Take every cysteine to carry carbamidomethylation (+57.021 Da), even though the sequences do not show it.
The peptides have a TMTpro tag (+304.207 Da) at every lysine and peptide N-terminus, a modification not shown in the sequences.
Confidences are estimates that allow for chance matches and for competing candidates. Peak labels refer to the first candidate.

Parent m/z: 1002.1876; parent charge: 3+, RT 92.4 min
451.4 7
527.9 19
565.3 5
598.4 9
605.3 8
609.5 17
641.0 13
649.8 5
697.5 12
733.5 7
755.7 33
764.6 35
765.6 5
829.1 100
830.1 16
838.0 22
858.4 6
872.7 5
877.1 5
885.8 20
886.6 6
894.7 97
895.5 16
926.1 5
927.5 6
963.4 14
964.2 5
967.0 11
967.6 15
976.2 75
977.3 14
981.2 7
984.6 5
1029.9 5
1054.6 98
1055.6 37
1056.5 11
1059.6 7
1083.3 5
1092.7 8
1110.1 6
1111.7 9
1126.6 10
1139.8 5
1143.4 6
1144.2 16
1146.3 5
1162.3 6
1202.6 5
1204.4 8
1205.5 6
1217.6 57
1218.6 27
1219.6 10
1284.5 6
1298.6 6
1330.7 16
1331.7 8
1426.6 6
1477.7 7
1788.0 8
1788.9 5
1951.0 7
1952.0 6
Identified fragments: y1 +K at 451.4; y2 +M(ox) at 598.4; y3 +V at 697.5; y6 +PME at 1054.6; y6(2+) at 527.9; y7 +Y at 1217.6; y7(2+) at 609.5; y8 +I at 1330.7; y9 +F at 1477.7; b2 +FI at 565.3; b6 at 927.5; b9 +AGA at 1126.6; b11 +TA at 1298.6; b11(2+) at 649.8; b12 +Q at 1426.6; b13(2+) +T at 764.6; b14(2+) +F at 838.0; b15 +I at 1788.0; b15(2+) at 894.7; b16 +Y at 1951.0; b16(2+) at 976.2; b11-18(2+) at 641.0; b13-18(2+) at 755.7; b14-18(2+) at 829.1; b15-18(2+) at 885.8; y7 isotope at 1218.6; y8 isotope at 1331.7; b15 isotope at 1788.9; b16 isotope at 1952.0
Hits:
  FISGSMAGATAQTFIYPMEVM(ox)K, good
Chemical formula: C123[13C]14H216N26[15N]4O38S3; Calculated monoisotopic mass: 3003.5405 Da; Mass error: +0.2 ppm; Intensity explained: 70%; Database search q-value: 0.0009; Protein match: Mitochondrial adenyl nucleotide antiporter SLC25A24 (SLC25A24, Q6NUK1); Precursor neutral mass: 3003.541 Da; Order not shown by the fragments: F1-I2, S3-M6, A7-A9, T10-A11, P17-E19

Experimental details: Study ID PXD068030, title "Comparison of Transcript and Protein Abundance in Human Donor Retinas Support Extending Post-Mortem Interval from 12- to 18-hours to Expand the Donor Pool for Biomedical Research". The sample was obtained from Homo sapiens. The sample: material: retina (macular punch inferior to fovea); mixed in multiplex: post-mortem interval 12 h and 18 h, 7 donors; fraction: high pH fraction 33% acetonitrile. Proteins were subjected to digestion with trypsin. Fragmentation by CID; spectra measured on Orbitrap Eclipse. Expect fragment mass errors of up to 0.5 m/z.